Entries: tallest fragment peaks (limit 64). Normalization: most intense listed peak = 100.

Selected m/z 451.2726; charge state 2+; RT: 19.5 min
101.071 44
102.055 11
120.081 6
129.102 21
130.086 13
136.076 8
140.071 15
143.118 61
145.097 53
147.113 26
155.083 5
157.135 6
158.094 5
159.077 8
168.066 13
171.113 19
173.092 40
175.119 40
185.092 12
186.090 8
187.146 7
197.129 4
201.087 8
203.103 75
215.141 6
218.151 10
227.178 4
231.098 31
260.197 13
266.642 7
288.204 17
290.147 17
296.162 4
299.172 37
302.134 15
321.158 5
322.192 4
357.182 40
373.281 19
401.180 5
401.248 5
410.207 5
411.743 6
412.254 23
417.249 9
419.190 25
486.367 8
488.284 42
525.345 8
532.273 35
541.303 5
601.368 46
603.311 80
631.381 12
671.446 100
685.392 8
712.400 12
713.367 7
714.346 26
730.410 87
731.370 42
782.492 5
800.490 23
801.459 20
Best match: TEGQILIK
Confidence in the match: 0.99
Modified residues: none | Elemental formula: C40H72N10O13 | Theoretical neutral mass: 900.5280 Da | Intensity explained: 30% | Source protein: DUF4294 domain-containing protein (Celly_0303, F0RHM9) | Location: 131-138 | Organism: Cellulophaga lytica | Precursor neutral mass: 900.531 Da | Order taken from the database: G3-Q4
Ions assigned: [(671.446, "y6"), (203.103, "a2"), (101.071, "Imm-Q"), (231.098, "b2"), (147.113, "y1"), (412.254, "int GQIL"), (800.490, "y7"), (129.102, "y1-H2O"), (373.281, "y3"), (130.086, "y1-NH3"), (260.197, "y2"), (102.055, "Imm-E"), (486.367, "y4")]
Probably co-isolated: GLQALEDR (2+), giving b2 171.113, y1 175.119, y2 290.147, b3 299.172, y3 419.190, y4 532.273, y5 603.311, y6 731.370

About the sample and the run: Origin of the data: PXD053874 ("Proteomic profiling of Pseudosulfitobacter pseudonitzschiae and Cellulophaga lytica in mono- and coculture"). Species listed for the study: Cellulophaga lytica and Pseudosulfitobacter pseudonitzschiae. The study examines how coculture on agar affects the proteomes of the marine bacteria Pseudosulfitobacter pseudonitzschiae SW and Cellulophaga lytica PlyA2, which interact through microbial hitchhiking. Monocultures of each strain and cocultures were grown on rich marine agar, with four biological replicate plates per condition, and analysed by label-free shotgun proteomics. Sample details: material: cells from agar colonies; medium: RMAR agar (1.2% agar). The protein sample was treated with trypsin for digestion. The mass spectrometer used was Orbitrap Exploris 480, with HCD as the fragmentation method.